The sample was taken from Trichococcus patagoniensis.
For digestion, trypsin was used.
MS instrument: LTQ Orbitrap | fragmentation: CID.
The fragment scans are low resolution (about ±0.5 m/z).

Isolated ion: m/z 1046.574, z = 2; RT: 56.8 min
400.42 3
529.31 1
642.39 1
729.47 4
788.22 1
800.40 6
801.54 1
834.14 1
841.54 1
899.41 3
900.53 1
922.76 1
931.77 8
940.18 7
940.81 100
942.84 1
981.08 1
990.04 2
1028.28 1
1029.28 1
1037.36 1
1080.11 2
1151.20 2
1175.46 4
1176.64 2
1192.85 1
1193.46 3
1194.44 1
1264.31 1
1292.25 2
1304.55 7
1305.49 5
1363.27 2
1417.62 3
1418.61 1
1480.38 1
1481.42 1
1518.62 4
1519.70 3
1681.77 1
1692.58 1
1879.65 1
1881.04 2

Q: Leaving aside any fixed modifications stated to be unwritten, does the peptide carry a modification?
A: The answer is no.

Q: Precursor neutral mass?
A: A neutral mass of 2091.133 Da follows from (m/z − 1.00728) × 2.

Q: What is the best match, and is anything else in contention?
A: LVPTYTIEEFVASLEKPR, 99%

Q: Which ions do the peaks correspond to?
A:
  400.42 y3
  729.47 y6
  800.40 y7
  1304.55 y11
  1417.62 y12
  1518.62 y13
  940.81 y16²⁺
  1193.46 b10
  931.77 y16-H2O²⁺ or y16-NH3²⁺
  801.54 y7 M+1
  1194.44 b10 M+1
  1305.49 y11 M+1
  1418.61 y12 M+1
  1519.70 y13 M+1

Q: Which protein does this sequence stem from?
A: 6-phosphogluconate dehydrogenase, decarboxylating (C8U37_10721, A0A2T5ILF1), residues 51 to 68.

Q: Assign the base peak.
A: m/z 940.81 is labelled y16²⁺, which refers to the last 16 residues (PTYTIEEFVASLEKPR), charge 2+.

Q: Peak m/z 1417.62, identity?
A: That's y12 at m/z 1417.62, in other words the last 12 residues (IEEFVASLEKPR), charge 1+.

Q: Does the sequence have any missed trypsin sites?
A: There are none.